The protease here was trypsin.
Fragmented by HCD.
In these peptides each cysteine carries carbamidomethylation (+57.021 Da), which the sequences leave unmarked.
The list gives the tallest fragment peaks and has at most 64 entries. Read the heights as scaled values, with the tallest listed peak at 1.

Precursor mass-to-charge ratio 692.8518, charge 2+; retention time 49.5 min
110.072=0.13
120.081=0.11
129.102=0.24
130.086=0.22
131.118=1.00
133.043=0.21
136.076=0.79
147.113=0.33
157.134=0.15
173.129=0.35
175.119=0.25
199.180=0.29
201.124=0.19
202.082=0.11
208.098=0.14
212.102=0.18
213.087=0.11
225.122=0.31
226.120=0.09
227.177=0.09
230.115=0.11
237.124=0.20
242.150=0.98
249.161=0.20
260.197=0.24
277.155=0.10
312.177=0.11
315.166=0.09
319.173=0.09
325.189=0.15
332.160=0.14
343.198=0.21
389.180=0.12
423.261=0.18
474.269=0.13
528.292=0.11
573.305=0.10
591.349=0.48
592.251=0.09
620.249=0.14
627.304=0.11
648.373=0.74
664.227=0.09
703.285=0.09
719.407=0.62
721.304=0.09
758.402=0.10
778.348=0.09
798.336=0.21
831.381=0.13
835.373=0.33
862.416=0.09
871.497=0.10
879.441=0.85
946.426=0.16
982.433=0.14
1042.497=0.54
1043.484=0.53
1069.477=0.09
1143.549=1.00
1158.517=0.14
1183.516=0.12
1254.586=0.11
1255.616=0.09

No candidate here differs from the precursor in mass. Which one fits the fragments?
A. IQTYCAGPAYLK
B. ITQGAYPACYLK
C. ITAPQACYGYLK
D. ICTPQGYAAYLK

The peptide is IQTYCAGPAYLK (A).

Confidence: 99%
Identified fragments: {"y1": 147.11, "y2": 260.20, "y3": 423.26, "y5": 591.35, "y6": 648.37, "y7": 719.41, "y8": 879.44, "y9": 1042.50, "y10": 1143.55, "b2": 242.15, "b3": 343.20, "y1-H2O": 129.10, "y1-NH3": 130.09, "y8-NH3": 862.42, "y11-NH3": 1254.59, "y11-H2O²⁺": 627.30, "b2-NH3": 225.12, "b3-H2O": 325.19, "int(QT-H2O)": 212.10, "int(AGP)": 226.12, "int(QT)": 230.12, "int(YL-CO)": 249.16, "int(YL)": 277.16, "int(PAY)": 332.16, "int(GPAY)": 389.18, "imm. C(cam)": 133.04, "imm. Y": 136.08}